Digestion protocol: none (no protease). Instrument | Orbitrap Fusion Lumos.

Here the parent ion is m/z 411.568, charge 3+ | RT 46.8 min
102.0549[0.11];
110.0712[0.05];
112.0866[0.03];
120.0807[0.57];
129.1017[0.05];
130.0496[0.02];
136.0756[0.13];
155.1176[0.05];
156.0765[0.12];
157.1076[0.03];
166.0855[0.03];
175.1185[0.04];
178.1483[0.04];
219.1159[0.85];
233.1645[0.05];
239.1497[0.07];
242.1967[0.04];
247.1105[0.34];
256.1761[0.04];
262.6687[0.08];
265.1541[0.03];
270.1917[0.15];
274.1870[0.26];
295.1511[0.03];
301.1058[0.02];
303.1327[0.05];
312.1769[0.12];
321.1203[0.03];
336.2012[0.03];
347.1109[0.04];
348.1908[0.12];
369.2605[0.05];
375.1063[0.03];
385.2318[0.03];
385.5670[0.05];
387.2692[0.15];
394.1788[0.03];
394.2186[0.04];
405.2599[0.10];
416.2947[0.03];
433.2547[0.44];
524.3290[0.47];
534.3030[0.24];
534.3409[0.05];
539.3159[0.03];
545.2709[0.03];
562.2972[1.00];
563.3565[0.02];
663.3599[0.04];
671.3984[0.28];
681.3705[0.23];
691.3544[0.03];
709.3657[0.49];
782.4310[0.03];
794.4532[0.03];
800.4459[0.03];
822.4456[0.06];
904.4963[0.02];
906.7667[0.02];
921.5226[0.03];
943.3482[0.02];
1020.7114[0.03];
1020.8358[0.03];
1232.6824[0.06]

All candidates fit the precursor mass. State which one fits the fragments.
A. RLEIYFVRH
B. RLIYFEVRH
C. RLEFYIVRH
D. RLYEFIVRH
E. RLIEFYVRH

Result: D, RLYEFIVRH. Series b and y, matched ions: 6 for A, 6 for B, 9 for C, 14 for D and 6 for E.

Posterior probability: 99%
Marked peaks:
ion	m/z
b(4)	562.2972
imm. F	120.0807
b(5)	709.3657
y(4)	524.3290
b(3)	433.2547
y(5)	671.3984
a(4)	534.3030
a(5)	681.3705
b(2)	270.1917
imm. Y	136.0756
y(1)	156.0765
y(2)	312.1769
imm. E	102.0549
a(3)	405.2599
y(4)++	262.6687
prec	1232.6824
b(6)	822.4456
imm. H	110.0712
int. IVR	369.2605
int. VR	256.1761
a(2)	242.1967
y(3)-NH3	394.2186
y(6)-H2O	782.4310
imm. R-NH3	112.0866
b(4)-NH3	545.2709
a(6)	794.4532
y(6)	800.4459
b(8)++	539.3159
b(7)	921.5226
y(5)++	336.2012
b(5)-H2O	691.3544
y(2)-NH3	295.1511
b(7)-NH3	904.4963